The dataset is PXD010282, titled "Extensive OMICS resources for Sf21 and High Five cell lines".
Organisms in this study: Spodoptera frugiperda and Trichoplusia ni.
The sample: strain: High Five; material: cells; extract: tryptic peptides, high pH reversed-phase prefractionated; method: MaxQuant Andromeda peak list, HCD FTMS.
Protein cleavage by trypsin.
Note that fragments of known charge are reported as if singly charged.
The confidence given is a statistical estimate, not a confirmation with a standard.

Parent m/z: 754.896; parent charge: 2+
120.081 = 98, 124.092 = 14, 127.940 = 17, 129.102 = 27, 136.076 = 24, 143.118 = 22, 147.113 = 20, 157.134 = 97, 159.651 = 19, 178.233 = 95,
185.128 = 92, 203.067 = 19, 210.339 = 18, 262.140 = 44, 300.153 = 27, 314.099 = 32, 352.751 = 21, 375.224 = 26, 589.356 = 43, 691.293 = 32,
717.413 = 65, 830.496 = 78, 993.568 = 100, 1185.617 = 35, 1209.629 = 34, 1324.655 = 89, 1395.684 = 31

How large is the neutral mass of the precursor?
That works out to 1507.777 Da: (m/z − 1.00728) × 2.

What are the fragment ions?
- 129.10: y1-H2O
- 136.08: immonium Y
- 147.11: y1
- 157.13: a2
- 185.13: b2
- 203.07: internal-DS
- 262.14: y2
- 300.15: b3
- 375.22: y3
- 589.36: y5
- 717.41: y6
- 830.50: y7
- 993.57: y8
- 1209.63: y10
- 1324.66: y11
- 1395.68: y12

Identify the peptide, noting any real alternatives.
  LADSEYLQTLIDK	99%

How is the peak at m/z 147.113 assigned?
The signal at m/z 147.113 corresponds to y1, namely the last residue (K), charge 1+.

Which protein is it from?
GRIP and coiled-coil domain-containing protein 1 (LOC118265402, A0A9R0EAF4, Spodoptera frugiperda), residues 325 to 337 (not unique: other genes encoding it, 2).

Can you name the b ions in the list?
b2 and b3.

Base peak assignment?
At m/z 993.568 the ion is y8, which denotes the last 8 residues (YLQTLIDK), charge 1+.